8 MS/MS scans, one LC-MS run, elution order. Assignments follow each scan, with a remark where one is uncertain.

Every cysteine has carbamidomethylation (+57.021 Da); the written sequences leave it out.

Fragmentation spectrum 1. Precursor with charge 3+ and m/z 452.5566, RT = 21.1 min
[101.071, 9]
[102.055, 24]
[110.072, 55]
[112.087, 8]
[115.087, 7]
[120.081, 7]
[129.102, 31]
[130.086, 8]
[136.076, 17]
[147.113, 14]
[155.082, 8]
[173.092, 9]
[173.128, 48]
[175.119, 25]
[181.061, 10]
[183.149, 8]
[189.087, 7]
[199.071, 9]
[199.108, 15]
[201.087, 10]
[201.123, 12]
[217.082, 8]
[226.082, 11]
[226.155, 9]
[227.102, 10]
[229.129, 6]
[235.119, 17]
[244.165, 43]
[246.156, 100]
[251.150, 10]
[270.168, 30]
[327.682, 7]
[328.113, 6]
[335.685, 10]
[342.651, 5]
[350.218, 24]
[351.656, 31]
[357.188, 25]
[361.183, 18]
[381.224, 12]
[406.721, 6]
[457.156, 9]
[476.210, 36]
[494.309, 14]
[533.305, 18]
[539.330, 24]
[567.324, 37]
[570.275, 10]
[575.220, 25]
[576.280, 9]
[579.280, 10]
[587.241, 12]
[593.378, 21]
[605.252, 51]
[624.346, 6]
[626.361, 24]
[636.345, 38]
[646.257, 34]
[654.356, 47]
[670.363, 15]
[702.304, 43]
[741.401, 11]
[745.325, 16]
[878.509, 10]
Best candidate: AERPLSPEDDAR [firm]
Modified residues: none
Species: Sparus aurata
Neutral mass: 1354.648 Da
Annotated peaks:
mz,ion
102.055,imm E
112.087,imm R-NH3
173.092,a_2
173.128,internal LS-CO
175.119,y_1
199.108,internal PE-CO
201.087,b_2
201.123,internal LS
227.102,internal PE
229.129,y_2-NH3
246.156,y_2
327.682,b_6(2+)
342.651,y_6-H2O(2+)
351.656,y_6(2+)
357.188,b_3
361.183,y_3
457.156,internal PEDD
476.210,y_4
539.330,a_5
567.324,b_5
587.241,y_5-H2O
605.252,y_5
626.361,a_6
636.345,b_6-H2O
654.356,b_6
702.304,y_6

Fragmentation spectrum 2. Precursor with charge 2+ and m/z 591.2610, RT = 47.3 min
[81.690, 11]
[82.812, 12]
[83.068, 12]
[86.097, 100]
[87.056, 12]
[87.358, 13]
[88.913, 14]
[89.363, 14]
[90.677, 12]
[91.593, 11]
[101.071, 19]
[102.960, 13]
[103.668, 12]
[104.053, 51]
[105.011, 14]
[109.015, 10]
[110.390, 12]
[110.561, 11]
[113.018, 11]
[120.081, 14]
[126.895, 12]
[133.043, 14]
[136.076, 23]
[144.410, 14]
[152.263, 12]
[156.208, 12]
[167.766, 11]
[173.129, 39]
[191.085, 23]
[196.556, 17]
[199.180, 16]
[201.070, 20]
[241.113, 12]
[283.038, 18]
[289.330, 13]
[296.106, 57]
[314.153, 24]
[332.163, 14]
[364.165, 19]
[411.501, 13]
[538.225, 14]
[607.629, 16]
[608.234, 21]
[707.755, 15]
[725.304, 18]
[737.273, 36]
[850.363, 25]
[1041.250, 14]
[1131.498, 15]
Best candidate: MSLIEEDGCK [good]
Modified residues: only the fixed ones
Species: Sparus aurata
Neutral mass: 1180.507 Da
Annotated peaks:
mz,ion
86.097,imm L/I
104.053,imm M
133.043,imm C(cam)
191.085,a_2
201.070,b_2-H2O
296.106,y_5-NH3(2+)
314.153,b_3-H2O
332.163,b_3
364.165,y_3
608.234,y_5
737.273,y_6
850.363,y_7

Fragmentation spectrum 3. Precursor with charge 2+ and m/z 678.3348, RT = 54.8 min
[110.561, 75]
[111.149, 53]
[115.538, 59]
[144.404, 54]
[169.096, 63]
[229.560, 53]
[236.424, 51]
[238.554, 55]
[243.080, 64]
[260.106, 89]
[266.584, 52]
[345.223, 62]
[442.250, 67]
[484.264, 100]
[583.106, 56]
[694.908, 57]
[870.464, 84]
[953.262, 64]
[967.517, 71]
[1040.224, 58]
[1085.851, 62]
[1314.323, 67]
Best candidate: VCEPPDEVAAIR [good]
Modified residues: only the fixed ones
Species: Sparus aurata
Neutral mass: 1354.655 Da
Annotated peaks:
mz,ion
260.106,b_2
484.264,y_9(2+)
870.464,y_8
967.517,y_9

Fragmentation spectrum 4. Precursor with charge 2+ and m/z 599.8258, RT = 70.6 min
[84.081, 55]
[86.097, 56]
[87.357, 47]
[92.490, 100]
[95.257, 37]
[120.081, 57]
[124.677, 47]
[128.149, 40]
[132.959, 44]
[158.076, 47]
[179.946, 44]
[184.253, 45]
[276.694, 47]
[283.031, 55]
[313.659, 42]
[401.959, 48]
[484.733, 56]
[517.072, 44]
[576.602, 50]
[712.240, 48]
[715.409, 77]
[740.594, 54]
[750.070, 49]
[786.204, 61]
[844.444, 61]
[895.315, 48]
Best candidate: GLSPEEALQVR [tentative]
Neutral mass: 1197.637 Da
Annotated peaks:
mz,ion
86.097,imm L/I
715.409,y_6
844.444,y_7

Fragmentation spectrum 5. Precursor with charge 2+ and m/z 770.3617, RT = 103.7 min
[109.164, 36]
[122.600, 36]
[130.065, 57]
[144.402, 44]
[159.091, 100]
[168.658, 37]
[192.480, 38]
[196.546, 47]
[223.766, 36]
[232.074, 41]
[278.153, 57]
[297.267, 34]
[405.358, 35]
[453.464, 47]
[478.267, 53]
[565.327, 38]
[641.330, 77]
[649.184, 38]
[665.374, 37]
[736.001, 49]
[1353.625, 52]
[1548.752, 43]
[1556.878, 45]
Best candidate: WTGPEDNVYSLMK [good]
Modified residues: none
Species: Sparus aurata
Neutral mass: 1538.709 Da
Annotated peaks:
mz,ion
159.091,imm W
278.153,y_2
478.267,y_4
641.330,y_5
1353.625,y_12

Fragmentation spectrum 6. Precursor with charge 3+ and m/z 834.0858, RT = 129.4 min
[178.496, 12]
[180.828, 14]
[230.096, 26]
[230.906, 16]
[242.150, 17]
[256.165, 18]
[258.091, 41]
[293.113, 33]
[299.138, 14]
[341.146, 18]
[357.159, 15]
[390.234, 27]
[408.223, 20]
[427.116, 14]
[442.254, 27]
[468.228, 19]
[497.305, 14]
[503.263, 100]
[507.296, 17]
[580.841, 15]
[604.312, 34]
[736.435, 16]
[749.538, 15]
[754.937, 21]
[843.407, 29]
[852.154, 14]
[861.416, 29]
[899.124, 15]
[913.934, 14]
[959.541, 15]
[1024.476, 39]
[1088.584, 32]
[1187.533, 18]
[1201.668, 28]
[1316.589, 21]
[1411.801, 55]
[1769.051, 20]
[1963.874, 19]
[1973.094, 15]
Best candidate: VGVLQPAAVSVYEYYEQTPCVK [good]
Modified residues: only the fixed ones
Neutral mass: 2499.236 Da
Annotated peaks:
mz,ion
242.150,internal AAV
256.165,b_3
357.159,internal PCV
497.305,b_5
503.263,y_4
604.312,y_5
736.435,b_8
843.407,y_7-H2O
861.416,y_7
1024.476,y_8
1187.533,y_9
1316.589,y_10

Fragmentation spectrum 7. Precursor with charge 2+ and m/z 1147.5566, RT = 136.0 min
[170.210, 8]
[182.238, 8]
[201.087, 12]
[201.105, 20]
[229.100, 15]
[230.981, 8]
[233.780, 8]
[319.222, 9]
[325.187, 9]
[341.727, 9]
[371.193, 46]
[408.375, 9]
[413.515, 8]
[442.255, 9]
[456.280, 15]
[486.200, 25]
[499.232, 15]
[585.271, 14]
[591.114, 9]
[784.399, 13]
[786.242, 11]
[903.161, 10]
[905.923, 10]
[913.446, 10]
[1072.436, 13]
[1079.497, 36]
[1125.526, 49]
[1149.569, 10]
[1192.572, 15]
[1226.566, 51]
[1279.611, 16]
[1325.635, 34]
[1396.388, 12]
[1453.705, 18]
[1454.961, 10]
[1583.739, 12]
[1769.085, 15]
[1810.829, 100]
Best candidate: AELGIPMEQVTPDEMTYLTR [good]
Modified residues: none
Species: Sparus aurata
Neutral mass: 2293.099 Da
Annotated peaks:
mz,ion
201.087,b_2
201.105,internal PM-CO
229.100,internal PM
371.193,b_4
486.200,internal PMEQ
585.271,internal PMEQV
784.399,y_6
905.923,y_15(2+)
913.446,y_7
1125.526,y_9
1226.566,y_10
1325.635,y_11
1453.705,y_12
1810.829,y_15

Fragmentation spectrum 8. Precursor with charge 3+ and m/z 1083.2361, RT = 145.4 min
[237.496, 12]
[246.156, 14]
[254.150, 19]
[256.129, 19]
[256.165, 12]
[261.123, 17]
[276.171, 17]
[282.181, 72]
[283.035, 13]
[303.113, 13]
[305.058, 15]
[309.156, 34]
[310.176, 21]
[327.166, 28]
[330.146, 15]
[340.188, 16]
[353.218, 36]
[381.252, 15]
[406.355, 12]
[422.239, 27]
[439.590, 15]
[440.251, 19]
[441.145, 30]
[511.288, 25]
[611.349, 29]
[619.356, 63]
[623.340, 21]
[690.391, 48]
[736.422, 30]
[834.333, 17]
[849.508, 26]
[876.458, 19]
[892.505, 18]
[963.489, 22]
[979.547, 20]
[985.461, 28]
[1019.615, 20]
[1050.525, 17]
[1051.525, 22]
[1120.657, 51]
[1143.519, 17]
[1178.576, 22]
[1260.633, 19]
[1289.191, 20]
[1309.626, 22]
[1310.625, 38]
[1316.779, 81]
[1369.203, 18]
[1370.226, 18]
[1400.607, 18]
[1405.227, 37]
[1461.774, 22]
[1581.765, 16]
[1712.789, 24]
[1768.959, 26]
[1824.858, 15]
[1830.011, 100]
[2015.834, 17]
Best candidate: SAPALACGNAMVFKPSPMTPVTAVILAEIYK [firm]
Modified residues: only the fixed ones
Species: Sparus aurata
Neutral mass: 3246.686 Da
Annotated peaks:
mz,ion
256.129,b_3
256.165,internal ALA
282.181,internal PAL
309.156,b_4-H2O
310.176,y_2
327.166,b_4
330.146,internal PMT
353.218,internal APAL
422.239,b_5-H2O
440.251,b_5
511.288,b_6
623.340,y_5
736.422,y_6
849.508,y_7
979.547,y_18(2+)
1019.615,y_9
1120.657,y_10
1143.519,b_12
1289.191,y_24(2+)
1316.779,y_12
1369.203,y_25(2+)
1830.011,y_17

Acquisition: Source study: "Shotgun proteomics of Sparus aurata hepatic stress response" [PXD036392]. Sample source (organism): Sparus aurata. Experimental condition: material: liver; trial: net handling; time: 45 days. Proteins were digested with trypsin. MS instrument: Q Exactive.